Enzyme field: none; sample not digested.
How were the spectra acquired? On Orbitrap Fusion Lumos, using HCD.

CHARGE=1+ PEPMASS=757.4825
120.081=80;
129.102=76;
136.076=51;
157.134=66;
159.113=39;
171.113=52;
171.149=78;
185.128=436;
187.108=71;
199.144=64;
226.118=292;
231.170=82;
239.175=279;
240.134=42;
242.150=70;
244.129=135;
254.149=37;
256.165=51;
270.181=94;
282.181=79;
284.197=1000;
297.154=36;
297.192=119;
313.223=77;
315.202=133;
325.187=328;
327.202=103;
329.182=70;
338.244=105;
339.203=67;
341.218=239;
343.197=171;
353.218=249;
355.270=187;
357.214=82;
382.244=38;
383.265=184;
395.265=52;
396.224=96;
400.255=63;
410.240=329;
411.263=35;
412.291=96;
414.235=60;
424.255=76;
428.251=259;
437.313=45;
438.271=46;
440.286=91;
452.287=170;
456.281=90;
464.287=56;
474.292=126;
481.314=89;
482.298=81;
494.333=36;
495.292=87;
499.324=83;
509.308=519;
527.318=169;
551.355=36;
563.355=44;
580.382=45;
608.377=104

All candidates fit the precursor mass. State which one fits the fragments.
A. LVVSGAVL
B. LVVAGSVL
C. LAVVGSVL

C, i.e. LAVVGSVL. Matched ions (b and y): 3 for A, 4 for B and 7 for C.

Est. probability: 90%
Lower-ranked matches: AIVKDVL, probability 10%
Ions assigned (first sequence):
231.170,y2
474.292,y5
185.128,b2
284.197,b3
383.265,b4
440.286,b5
527.318,b6
357.214,y4-H2O
456.281,y5-H2O
509.308,b6-H2O
608.377,b7-H2O
157.134,a2
355.270,a4
412.291,a5
499.324,a6
226.118,internal VGS-H2O
244.129,internal VGS
256.165,internal VVG
270.181,internal AVV
327.202,internal AVVG
343.197,internal VVGS